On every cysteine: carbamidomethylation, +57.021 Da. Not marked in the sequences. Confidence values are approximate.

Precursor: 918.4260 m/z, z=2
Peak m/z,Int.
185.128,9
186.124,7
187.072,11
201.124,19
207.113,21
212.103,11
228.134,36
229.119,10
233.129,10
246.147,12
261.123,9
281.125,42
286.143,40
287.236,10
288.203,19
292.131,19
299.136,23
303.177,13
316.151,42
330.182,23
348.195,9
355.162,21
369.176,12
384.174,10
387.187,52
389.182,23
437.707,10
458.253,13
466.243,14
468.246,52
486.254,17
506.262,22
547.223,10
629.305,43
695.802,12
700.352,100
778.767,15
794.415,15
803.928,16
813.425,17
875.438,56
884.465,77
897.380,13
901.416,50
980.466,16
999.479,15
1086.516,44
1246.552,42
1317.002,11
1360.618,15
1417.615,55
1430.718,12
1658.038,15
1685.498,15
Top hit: LSFAGNCSDAIAYYQR
Chance of being right: 0.99
Modifications: only the fixed ones
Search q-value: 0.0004
Cleavage: one end was not made by the enzyme
Order taken from the database: L1-S2, G5-N6, I11-A12, Q15-R16
Peak identities: b2 = 201.124; y2 = 303.177; b3-H2O = 330.182; b3 = 348.195; int(SDAI) = 387.187; y3 = 466.243; y4 = 629.305; y6 = 813.425; y7 = 884.465; y8 = 999.479; y9 = 1086.516; y10 = 1246.552; y12 = 1417.615

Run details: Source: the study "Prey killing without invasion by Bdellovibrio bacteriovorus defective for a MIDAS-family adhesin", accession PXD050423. The sample: organism: Escherichia coli prey with Bdellovibrio bacteriovorus predator; strain: B. bacteriovorus HD100 Δbd0875 on E. coli S17-1; material: empty bdelloplasts enriched by Percoll gradient; genotype: predator deletion of bd0875 (MIDAS adhesin). The protease used was trypsin. Acquisition: HCD on Q Exactive.